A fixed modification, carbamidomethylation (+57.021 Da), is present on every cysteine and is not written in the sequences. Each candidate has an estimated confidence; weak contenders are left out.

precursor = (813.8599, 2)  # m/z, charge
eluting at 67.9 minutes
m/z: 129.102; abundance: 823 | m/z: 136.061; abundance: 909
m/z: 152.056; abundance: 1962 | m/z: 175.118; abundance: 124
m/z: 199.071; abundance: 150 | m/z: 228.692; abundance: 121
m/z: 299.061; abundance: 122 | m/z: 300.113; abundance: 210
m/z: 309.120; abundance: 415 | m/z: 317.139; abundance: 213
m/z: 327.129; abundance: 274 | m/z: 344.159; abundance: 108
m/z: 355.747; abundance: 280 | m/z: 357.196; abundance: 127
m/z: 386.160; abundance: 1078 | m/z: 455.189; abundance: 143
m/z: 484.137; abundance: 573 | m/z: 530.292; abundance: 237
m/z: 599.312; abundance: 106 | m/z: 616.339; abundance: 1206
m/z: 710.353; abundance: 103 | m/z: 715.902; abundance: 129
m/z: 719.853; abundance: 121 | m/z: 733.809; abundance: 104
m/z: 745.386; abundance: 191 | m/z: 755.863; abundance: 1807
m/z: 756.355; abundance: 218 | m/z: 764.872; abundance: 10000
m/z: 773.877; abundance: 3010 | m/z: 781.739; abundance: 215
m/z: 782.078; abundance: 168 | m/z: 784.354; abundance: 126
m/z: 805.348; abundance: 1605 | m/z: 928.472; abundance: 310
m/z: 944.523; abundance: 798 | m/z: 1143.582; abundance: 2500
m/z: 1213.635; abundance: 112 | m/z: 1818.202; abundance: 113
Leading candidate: CRS(ph)PGMLEPLGSSR
Est. probability: 90%
Next best: -
Modified residues: phosphorylation on S3
Molecular formula: C62H108N21O24PS2
Calculated monoisotopic mass: 1625.7055 Da
Explained intensity: 58%
Cleavages seen: 5 of 13
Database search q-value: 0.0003
Protein: Serine/arginine repetitive matrix protein 2 (SRRM2, Q9UQ35)
Position in protein: 2130-2143
Observed mass: 1625.705 Da
Residues whose order the peaks leave open: C1-R2, P4-L7, P9-S13
Fragment annotation: 175.118 -> y1; 300.113 -> b2-NH3; 317.139 -> b2; 386.160 -> b3-H3PO4; 484.137 -> b3; 599.312 -> y6-NH3; 616.339 -> y6; 745.386 -> y7; 764.872 -> precursor-H3PO4^2+; 784.354 -> b7-H3PO4; 805.348 -> precursor-NH3^2+; 1143.582 -> y11

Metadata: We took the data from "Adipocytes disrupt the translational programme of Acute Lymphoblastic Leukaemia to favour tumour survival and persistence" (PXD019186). The sample derives from Homo sapiens. Cleavage enzyme: trypsin. The measurements were made on Q Exactive.